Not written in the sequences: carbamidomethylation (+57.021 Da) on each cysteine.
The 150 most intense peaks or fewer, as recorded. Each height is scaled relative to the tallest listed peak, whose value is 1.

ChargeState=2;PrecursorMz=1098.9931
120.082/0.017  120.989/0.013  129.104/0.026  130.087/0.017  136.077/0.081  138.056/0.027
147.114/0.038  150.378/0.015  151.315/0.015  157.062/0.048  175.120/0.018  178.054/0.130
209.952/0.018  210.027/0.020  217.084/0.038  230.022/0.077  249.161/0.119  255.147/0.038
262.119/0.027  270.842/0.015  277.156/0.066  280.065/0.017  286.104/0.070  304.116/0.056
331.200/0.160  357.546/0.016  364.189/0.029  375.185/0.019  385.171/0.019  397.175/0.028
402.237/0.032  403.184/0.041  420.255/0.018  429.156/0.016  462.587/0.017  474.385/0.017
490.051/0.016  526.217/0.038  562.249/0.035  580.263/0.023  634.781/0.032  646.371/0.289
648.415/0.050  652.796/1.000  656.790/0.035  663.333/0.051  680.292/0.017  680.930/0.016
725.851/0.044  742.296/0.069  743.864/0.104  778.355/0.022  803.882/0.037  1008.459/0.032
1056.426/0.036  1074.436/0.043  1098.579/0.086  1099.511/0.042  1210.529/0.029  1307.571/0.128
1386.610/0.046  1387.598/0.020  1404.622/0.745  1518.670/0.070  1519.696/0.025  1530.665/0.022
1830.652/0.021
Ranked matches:
- YISSEVNPPSDETDSSSAPSK, probability 99%
Bond coverage: 14 of 20
Protein's organism: Homo sapiens
Neutral mass: 2195.972 Da
Specificity: one end was not made by the enzyme
Order taken from the database: Y1-I2, S4-E5, E12-T13, P19-S20
Peaks accounted for: 129.104 -> y1-H2O+, 130.087 -> y1-NH3+, 136.077 -> imm. Y, 147.114 -> y1+, 249.161 -> a2+, 277.156 -> b2+, 286.104 -> int(SSE-H2O), 304.116 -> int(SSE), 331.200 -> y3+, 364.189 -> b3+, 397.175 -> int(PPSD), 402.237 -> y4+, 403.184 -> int(SSEV), 526.217 -> int(PPSDE), 562.249 -> y11++, 580.263 -> b5+, 663.333 -> y7+, 778.355 -> y8+, 1008.459 -> y10+, 1210.529 -> y12+, 1307.571 -> y13+, 1386.610 -> y14-H2O+, 1404.622 -> y14+, 1518.670 -> y15+

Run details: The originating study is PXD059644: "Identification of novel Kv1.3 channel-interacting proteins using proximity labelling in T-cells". Sample from Homo sapiens. Recorded for this sample: strain: Jurkat clone E6-1; material: cells; medium: RPMI-1640 with 10% FBS. Digestion protease: trypsin. These spectra were measured on Q Exactive. Fragments with a clear isotope pattern were recalculated as singly charged ions.